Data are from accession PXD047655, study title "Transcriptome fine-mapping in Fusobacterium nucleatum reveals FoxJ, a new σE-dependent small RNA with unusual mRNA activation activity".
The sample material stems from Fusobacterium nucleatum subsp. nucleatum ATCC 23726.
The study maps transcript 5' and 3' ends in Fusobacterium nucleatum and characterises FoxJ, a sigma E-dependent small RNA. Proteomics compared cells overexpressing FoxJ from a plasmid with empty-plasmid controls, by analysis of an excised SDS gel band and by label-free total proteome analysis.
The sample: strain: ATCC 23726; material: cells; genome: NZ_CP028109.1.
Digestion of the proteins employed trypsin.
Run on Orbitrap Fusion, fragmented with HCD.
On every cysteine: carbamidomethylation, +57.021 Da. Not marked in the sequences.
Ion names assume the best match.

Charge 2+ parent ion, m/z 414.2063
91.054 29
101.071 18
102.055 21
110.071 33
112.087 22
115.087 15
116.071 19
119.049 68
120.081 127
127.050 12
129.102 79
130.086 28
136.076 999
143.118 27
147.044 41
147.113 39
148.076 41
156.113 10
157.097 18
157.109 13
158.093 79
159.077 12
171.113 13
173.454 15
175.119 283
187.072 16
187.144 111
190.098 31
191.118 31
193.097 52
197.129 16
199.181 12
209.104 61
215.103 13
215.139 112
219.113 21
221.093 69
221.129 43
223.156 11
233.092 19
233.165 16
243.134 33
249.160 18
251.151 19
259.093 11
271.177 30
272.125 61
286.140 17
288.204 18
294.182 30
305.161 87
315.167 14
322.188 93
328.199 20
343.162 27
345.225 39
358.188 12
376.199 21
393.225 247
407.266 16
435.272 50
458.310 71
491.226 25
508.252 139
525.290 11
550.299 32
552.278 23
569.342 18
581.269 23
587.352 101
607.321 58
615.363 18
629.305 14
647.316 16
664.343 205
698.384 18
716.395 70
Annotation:
175.119 y1 +R
322.188 y2 +F
393.225 y3 +A
508.252 y4 +D
607.321 y5 +V
664.343 y6 +G
221.093 b2 +YG
157.109 y1-18
158.093 y1-17
305.161 y2-17
376.199 y3-17
491.226 y4-17
647.316 y6-17
193.097 a2
129.102 int(GV-28)
157.097 int(GV)
159.077 int(DA-28)
187.072 int(DA)
191.118 int(AF-28)
215.103 int(VD)
219.113 int(AF)
272.125 int(GVD)
286.140 int(VDA)
343.162 int(GVDA)
112.087 Imm-R-17
120.081 Imm-F
136.076 Imm-Y
Proposed peptides:
#1 YGVDAFR (confidence 99%)
PTMs: none | Chemical formula: C38H54N10O11 | Precursor error: +0.8 ppm | Cleavages seen: 6 of 6 | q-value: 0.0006 | Organism: Fusobacterium nucleatum | Residues whose order the peaks leave open: none